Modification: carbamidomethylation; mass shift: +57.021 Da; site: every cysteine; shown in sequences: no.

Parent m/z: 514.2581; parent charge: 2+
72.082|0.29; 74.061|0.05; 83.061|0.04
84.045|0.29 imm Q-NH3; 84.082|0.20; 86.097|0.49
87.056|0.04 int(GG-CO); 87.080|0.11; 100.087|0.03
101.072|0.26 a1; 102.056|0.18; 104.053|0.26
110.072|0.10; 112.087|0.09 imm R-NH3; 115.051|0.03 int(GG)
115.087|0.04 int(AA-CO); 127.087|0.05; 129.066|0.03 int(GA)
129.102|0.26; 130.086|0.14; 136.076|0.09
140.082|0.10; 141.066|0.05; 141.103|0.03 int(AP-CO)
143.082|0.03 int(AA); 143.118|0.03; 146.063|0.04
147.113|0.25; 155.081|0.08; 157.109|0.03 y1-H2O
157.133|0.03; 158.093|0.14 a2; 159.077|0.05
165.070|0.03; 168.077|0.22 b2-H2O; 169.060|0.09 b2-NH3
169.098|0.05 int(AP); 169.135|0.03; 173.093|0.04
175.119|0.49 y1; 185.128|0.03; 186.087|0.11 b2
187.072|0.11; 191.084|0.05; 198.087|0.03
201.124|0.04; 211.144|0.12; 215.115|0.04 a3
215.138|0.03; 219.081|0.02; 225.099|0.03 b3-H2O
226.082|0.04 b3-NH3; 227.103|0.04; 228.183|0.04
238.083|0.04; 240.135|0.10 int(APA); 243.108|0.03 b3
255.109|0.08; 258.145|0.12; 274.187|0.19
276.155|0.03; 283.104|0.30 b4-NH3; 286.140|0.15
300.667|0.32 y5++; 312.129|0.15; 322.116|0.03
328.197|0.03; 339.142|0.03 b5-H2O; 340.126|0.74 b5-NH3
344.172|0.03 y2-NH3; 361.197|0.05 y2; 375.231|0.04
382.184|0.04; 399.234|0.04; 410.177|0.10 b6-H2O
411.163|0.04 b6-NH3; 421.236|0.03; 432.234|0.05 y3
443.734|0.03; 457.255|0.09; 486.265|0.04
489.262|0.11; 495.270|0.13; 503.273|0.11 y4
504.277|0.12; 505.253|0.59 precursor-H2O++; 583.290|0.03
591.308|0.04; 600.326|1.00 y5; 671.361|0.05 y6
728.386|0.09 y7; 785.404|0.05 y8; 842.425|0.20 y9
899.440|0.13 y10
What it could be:
- QGGGGAPAAWR (very high)
Modifications: none; Chemical formula: C44H66N16O13; Theoretical neutral mass: 1026.4995 Da; Mass error: +2.1 ppm; Taxon: Paracoccus denitrificans; Neutral mass: 1026.502 Da; Order taken from the database: none

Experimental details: Sampled organism(s): Paracoccus denitrificans PD1222. The sample: strain: PD1222; material: cells; time: mid-exponential phase; extract: SDS lysate, tryptic peptides (SP3). The peptides come from proteins digested with trypsin. Acquired on Q Exactive.